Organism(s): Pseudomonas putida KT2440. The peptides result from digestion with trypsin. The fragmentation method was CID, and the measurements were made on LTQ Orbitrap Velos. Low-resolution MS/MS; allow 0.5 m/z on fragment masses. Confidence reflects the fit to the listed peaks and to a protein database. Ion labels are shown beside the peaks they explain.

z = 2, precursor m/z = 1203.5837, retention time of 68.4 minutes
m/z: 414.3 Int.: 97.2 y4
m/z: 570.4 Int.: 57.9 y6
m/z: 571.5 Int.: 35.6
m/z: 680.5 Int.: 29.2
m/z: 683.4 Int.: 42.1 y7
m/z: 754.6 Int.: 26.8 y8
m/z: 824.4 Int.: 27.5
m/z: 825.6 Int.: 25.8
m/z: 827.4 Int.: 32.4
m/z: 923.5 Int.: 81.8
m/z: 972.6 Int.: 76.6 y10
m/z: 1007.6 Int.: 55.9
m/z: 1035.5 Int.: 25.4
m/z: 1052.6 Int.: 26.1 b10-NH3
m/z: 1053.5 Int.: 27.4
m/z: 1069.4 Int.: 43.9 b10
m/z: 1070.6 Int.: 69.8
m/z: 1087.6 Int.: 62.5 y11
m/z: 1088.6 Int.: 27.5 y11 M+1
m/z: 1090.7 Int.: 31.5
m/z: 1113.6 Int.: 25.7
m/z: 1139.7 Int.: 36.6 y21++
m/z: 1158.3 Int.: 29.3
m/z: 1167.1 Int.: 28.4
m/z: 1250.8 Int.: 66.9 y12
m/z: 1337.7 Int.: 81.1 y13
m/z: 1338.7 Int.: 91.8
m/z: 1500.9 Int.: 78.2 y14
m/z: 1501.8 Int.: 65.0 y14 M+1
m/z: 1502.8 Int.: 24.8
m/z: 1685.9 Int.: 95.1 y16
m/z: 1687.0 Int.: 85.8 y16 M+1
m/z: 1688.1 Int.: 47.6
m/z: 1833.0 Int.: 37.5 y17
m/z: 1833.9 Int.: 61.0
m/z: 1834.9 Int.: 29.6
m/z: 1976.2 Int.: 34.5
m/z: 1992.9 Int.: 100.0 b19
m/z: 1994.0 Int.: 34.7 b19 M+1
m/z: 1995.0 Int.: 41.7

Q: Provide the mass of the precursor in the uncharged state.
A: Take the m/z, subtract 1.00728, multiply what remains by 2, and you get 2405.153 Da.

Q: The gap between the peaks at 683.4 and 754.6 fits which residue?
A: The distance between the peaks is 71.2, which fits the residue mass of alanine (A), 71.0.

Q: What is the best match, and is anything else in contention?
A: AGENTTFGQYSYDFAALGVPGLK (near certain)

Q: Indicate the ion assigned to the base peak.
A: The peak at m/z 1992.9 belongs to b19, i.e. the first 19 residues (AGENTTFGQYSYDFAALGV), charge 1+.

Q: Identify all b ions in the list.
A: b10 and b19.

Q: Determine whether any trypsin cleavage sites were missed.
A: The peptide contains none.